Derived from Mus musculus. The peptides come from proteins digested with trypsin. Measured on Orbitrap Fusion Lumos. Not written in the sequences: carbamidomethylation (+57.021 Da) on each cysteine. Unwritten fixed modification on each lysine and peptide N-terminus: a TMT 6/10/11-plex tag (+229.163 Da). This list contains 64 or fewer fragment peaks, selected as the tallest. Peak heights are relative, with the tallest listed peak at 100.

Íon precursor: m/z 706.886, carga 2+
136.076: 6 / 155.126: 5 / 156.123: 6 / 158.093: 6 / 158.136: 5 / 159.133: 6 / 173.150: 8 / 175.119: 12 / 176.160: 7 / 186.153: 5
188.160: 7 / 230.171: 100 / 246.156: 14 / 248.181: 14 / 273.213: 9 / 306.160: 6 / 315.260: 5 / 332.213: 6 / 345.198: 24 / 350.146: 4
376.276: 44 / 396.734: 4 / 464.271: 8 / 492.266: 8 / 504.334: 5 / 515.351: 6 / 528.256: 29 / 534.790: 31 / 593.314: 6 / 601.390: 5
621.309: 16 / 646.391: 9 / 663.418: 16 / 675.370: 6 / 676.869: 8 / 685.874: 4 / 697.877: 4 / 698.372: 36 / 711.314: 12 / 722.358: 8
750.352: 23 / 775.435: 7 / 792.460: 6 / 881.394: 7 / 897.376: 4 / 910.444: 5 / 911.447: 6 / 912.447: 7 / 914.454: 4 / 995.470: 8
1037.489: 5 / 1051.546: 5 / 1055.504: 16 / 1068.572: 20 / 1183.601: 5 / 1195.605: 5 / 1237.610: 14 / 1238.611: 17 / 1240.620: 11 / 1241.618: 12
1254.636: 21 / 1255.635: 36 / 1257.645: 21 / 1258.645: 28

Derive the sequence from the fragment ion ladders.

Since the precursor at m/z 706.886 has charge 2+, its neutral mass is 1411.757 Da.

y ions in order from the C-terminus, measured from water plus a proton (19.018):
y1 376.276: +357.258 = K(+229.16)
y3 663.418: +287.142 = a gap that may be M + R, or T + W (this step gives no order)
y4 792.460: +129.042 = E
y6 1068.572: +276.112 = a gap that may be E + F (this step gives no order)
From: last y ion; to: whole peptide (MH+); difference: 344.19 = D with the terminal +229.16

Reading the b ions from the N-terminus, with a proton (1.007) as the start:
b1 345.198: +344.191 = D with the terminal +229.16
b2 492.266: +147.068 = F
b3 621.309: +129.043 = E
b4 750.352: +129.043 = E
b5 881.394: +131.042 = M
b6 1037.489: +156.095 = R
Mass difference, last b ion to MH+ minus H2O: 357.27 = K(+229.16)

Peptide: DFEEMRK | calculated mass: 1411.754 Da.

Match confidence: 99%
Peak identities:
- whole tag, 230.171
- y1, 376.276
- parent-NH3^2, 698.372
- y6^2, 534.790
- b1, 345.198
- b4, 750.352
- y6, 1068.572
- b3, 621.309
- y3, 663.418
- y3-NH3, 646.391
- a2, 464.271
- a4, 722.358
- b2, 492.266
- b5, 881.394
- y4-NH3, 775.435
- y4, 792.460
- a3, 593.314
- y2-NH3, 515.351
- y6-NH3, 1051.546
- b6, 1037.489
- y4^2, 396.734
- parent-H2O^2, 697.877